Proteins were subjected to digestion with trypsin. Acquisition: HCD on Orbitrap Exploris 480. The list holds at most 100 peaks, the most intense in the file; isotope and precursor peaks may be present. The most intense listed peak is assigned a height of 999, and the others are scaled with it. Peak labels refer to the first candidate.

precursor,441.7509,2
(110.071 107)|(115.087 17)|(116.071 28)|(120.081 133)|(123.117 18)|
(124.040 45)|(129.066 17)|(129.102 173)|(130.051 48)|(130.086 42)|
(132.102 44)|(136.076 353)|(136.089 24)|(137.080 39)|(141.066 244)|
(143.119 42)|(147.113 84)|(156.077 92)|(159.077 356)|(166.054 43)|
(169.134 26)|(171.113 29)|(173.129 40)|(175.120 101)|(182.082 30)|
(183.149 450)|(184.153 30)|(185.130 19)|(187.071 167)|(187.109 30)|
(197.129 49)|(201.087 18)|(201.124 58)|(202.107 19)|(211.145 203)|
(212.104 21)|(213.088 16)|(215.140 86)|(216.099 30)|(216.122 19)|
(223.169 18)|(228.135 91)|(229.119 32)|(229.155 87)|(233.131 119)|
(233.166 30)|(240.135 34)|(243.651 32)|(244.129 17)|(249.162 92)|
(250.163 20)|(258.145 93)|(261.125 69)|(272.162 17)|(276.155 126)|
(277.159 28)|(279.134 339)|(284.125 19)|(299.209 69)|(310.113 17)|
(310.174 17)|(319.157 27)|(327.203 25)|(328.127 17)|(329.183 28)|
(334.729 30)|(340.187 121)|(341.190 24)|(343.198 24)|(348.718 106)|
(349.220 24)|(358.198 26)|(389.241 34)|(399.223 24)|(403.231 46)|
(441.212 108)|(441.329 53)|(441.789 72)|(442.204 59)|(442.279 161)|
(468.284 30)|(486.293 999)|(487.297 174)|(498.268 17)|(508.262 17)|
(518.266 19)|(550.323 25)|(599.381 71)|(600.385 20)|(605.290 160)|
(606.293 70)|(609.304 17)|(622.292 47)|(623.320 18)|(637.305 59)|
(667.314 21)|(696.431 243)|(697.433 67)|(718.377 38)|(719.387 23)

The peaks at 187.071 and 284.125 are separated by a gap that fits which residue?
The step is 97.054; proline (P) has residue mass 97.053 and matches it.

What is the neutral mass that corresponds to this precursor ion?
881.487 Da = 2 × (m/z − 1.00728).

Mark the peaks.
147.113 is y1 | 276.155 is y2 | 389.241 is y3 | 486.293 is y4 | 243.651 is y4 2+ | 599.381 is y5 | 696.431 is y6 | 348.718 is y6 2+ | 187.071 is b2 | 284.125 is b3 | 129.102 is y1-H2O | 130.086 is y1-NH3 | 258.145 is y2-H2O | 468.284 is y4-H2O | 718.377 is b7-H2O | 159.077 is a2 | 340.187 is EPI internal | 550.323 is PIPIE internal | 277.159 is y2 M+1 | 341.190 is EPI internal M+1 | 349.220 is y6 2+ M+1 | 487.297 is y4 M+1 | 600.385 is y5 M+1 | 697.433 is y6 M+1 | 719.387 is b7-H2O M+1

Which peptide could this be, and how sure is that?
GEPIPIEK
Posterior probability: 99%

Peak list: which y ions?
y1, y2, y3, y4, y5 and y6.

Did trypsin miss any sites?
None were missed.

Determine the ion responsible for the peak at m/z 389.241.
m/z 389.241 is identified as y3, representing the last 3 residues (IEK), charge 1+.